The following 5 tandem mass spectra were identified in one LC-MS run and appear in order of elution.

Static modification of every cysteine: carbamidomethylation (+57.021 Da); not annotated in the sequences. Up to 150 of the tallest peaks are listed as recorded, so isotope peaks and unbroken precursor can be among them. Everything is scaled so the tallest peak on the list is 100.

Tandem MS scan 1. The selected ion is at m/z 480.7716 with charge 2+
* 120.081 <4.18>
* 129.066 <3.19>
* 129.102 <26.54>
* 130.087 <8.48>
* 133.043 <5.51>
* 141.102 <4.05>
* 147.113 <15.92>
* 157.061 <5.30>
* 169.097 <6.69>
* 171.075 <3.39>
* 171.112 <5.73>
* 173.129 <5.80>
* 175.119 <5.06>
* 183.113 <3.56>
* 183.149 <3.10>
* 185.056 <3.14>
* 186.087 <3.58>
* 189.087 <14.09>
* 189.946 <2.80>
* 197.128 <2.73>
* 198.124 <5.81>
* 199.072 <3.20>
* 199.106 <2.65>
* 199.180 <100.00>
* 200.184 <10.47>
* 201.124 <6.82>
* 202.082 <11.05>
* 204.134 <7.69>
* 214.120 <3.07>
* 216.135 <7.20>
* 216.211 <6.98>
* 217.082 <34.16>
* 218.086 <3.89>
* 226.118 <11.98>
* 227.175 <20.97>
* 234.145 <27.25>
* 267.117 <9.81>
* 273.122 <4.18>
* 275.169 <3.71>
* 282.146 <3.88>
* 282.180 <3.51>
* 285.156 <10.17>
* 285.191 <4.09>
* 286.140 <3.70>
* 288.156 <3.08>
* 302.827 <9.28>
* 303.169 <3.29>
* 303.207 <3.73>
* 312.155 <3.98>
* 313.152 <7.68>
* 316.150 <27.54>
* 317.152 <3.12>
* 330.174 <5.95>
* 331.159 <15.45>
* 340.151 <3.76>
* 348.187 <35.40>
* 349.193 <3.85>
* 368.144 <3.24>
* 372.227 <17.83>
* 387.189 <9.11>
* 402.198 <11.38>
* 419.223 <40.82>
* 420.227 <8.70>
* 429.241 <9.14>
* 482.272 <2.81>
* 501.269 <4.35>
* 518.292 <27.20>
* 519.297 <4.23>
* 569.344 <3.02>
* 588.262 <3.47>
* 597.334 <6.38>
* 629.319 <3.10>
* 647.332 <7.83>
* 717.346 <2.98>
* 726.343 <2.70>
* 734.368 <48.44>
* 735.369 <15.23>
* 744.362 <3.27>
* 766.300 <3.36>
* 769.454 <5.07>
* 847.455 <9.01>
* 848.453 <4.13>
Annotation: y1 147.11, y2 234.15, y3 348.19, y4 419.22, y5 518.29, y6 647.33, y7 734.37, y8 847.46, b2 227.18, y1-18 129.10, y1-17 130.09, y2-18 216.14, y3-18 330.17, y3-17 331.16, y4-17 402.20, y5-17 501.27, y6-18 629.32, y7-17 717.35, a2 199.18, internal VA 171.11, internal LS-28 173.13, internal LS-18 183.11, internal AN 186.09, internal SE-28 189.09, internal SE-18 199.07, internal LS 201.12, internal NS 202.08, internal SE 217.08, internal VAN 285.16, internal SEV 316.15, internal SEVA 387.19, a2 isotope 200.18, internal SE isotope 218.09, internal SEV isotope 317.15, y3 isotope 349.19, y4 isotope 420.23, y5 isotope 519.30, y7 isotope 735.37, y8 isotope 848.45
Candidates, best first:
  LLSEVANSK (99%)

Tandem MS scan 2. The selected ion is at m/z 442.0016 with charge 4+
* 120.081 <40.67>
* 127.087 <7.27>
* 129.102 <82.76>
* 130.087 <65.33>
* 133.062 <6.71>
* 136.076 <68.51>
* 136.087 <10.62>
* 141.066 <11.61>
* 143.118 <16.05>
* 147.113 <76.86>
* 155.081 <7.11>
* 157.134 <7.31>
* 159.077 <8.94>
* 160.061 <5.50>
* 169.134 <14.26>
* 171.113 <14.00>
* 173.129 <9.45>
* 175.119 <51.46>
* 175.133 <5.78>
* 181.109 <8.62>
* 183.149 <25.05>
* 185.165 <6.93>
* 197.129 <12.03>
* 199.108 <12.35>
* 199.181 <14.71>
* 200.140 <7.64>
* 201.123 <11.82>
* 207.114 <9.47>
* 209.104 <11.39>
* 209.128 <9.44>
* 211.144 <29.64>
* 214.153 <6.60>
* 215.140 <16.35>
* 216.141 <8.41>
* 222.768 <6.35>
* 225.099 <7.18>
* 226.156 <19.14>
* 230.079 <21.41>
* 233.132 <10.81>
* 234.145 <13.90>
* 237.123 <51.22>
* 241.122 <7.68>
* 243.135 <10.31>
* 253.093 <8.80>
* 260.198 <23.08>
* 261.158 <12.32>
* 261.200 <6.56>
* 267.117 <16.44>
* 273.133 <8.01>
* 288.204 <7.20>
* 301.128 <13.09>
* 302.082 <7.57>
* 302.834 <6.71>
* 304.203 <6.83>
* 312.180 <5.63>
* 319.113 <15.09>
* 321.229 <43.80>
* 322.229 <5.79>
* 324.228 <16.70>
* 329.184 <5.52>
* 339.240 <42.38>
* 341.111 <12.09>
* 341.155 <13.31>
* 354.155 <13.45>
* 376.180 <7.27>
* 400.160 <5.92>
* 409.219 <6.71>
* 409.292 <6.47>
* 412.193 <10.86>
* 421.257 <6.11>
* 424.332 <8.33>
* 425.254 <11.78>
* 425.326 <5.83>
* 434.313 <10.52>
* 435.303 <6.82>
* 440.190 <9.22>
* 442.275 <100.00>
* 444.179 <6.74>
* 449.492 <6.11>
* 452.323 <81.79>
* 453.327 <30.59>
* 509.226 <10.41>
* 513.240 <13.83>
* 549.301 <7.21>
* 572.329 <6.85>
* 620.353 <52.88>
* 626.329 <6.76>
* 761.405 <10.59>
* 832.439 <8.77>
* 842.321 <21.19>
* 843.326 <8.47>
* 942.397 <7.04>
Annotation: y1 147.11, y2 260.20, y7 761.41, y8 832.44, b2 226.16, b3 339.24, b4 452.32, y1-18 129.10, y1-17 130.09, b2-17 209.13, b3-18 321.23, b4-18 434.31, a4 424.33, internal PLI 324.23, y2 isotope 261.20, b3-18 isotope 322.23, b4 isotope 453.33
Candidates, best first:
  KPLIISGSHAGSEEVIK (90%)

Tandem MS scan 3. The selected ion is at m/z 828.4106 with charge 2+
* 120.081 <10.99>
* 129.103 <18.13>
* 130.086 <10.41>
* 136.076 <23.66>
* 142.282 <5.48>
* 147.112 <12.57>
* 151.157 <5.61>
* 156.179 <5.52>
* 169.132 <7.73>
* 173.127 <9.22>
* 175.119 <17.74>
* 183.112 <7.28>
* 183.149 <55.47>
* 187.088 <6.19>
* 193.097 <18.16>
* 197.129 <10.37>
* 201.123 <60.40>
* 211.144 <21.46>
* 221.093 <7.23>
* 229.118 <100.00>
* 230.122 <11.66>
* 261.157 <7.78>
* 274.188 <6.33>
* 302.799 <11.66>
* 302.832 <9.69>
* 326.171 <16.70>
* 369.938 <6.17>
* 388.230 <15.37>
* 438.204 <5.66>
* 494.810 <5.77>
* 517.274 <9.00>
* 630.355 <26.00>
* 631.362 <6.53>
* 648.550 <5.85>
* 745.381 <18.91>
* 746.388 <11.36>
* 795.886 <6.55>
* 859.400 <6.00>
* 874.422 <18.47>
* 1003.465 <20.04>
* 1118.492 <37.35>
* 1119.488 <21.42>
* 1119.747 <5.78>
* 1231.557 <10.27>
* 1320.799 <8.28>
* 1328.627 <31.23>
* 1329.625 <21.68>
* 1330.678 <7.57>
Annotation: y1 175.12, y2 274.19, y3 388.23, y4 517.27, y5 630.36, y6 745.38, y7 874.42, y8 1003.47, y9 1118.49, y11 1328.63, b2 229.12, a2 201.12, internal VP-28 169.13, internal PL-28 183.15, internal VP 197.13, internal PL 211.14, internal EVP 326.17, b2 isotope 230.12, y5 isotope 631.36, y6 isotope 746.39, y9 isotope 1119.49, y11 isotope 1329.63
Candidates, best first:
  VEVPLDEEDLENVR (99%)

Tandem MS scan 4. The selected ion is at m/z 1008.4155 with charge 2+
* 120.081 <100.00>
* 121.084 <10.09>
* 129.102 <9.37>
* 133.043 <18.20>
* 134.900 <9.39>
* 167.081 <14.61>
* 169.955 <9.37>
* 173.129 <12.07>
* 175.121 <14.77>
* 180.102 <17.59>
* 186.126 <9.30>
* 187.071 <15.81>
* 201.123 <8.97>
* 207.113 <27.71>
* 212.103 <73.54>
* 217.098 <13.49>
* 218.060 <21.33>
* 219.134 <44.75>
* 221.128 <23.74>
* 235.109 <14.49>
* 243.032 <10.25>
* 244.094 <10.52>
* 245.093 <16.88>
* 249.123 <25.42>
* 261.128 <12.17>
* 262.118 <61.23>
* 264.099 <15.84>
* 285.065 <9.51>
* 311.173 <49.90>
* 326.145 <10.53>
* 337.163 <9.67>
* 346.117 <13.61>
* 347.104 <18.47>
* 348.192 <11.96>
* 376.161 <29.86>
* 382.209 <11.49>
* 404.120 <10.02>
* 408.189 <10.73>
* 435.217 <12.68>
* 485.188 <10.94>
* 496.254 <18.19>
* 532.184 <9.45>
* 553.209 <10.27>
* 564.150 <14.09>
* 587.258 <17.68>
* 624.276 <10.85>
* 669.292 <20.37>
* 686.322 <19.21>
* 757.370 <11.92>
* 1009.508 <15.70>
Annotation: y2 219.13, b2 262.12, b3 376.16, b5 587.26, b6 686.32, b7 757.37, y2-18 201.12, y3-18 348.19, b2-17 245.09, b6-17 669.29, internal PNV 311.17, internal NNP 326.15, internal ECG 347.10, internal PNVA 382.21, internal NEC 404.12, internal PNVAN 496.25, immonium F 120.08, immonium C(cam) 133.04, immonium F isotope 121.08
Candidates, best first:
  FNNPNVANECGCGESFTV (90%)

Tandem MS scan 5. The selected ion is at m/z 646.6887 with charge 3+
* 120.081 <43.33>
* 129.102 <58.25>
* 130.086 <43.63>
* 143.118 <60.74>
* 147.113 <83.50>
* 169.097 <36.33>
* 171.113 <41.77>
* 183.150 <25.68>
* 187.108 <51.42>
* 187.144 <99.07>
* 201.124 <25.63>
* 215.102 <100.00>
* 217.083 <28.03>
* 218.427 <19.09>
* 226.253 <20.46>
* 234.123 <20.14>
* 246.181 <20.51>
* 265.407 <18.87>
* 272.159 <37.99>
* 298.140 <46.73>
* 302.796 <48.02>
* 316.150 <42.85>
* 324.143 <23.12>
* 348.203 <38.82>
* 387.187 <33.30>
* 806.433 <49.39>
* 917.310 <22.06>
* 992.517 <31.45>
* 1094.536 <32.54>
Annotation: y1 147.11, y2 246.18, y8 806.43, y9 992.52, b2 215.10, b3 316.15, y1-18 129.10, y1-17 130.09, b3-18 298.14, a2 187.11, internal IG-28 143.12, internal IG 171.11, internal DT 217.08, internal TIG 272.16, internal HW 324.14, internal PIH 348.20, internal DTIG 387.19, immonium F 120.08
Candidates, best first:
  VDTIGIPIHWGFEGVAVK (90%)

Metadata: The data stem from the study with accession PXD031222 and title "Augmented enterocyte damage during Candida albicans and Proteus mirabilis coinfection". Organisms in this study: Candida albicans and Proteus mirabilis HI4320. The sample: strain: HI4320; medium: KBM cell culture medium; treatment: none (unconditioned medium); time: 5 h. The digesting enzyme was trypsin. The instrument was Q Exactive HF.